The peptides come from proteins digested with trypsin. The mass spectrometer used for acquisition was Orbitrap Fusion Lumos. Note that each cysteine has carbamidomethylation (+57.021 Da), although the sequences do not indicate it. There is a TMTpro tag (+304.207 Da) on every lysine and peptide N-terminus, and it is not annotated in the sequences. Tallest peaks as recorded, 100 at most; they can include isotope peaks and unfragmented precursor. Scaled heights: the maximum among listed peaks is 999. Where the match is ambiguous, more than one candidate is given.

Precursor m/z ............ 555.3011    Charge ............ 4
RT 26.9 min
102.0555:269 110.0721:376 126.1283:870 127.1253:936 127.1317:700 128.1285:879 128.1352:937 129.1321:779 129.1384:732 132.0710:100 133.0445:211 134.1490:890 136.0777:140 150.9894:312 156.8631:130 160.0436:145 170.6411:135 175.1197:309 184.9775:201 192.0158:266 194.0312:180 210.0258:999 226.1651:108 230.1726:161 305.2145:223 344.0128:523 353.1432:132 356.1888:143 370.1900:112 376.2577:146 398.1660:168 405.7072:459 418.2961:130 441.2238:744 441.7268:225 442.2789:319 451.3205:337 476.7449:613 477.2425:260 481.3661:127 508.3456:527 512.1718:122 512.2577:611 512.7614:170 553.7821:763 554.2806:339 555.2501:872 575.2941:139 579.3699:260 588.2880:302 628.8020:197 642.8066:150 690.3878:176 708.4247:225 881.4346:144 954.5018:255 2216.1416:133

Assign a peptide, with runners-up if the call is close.
HCHAAAATCILEAGK
Assignment confidence: very strong, 99%
Other candidates: none in contention

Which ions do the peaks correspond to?
128.1352 tag reporter | 127.1253 tag reporter | 134.1490 tag reporter | 128.1285 tag reporter | 126.1283 tag reporter | 129.1321 tag reporter | 441.2238 b5++ | 129.1384 tag reporter | 127.1317 tag reporter | 476.7449 b6++ | 512.2577 b7++ | 508.3456 y2+ | 405.7072 b4++ | 110.0721 Imm-H | 451.3205 y1+ | 442.2789 b1+ | 102.0555 Imm-E | 477.2425 b6++ isotope | 579.3699 y3+ | 441.7268 b5++ isotope | 708.4247 y4+ | 305.2145 intact tag | 133.0445 Imm-C(cam) | 512.7614 b7++ isotope | 642.8066 b9++ | 881.4346 b5+ | 370.1900 b3++ | 226.1651 y1++

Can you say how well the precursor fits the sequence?
m/z calculated: 555.2984. Resulting error: +4.9 ppm.

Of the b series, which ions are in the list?
b1, b3, b4, b5, b6, b7 and b9.

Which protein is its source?
COMM domain-containing protein 3 (Commd3, Q63829), residues 61 to 75.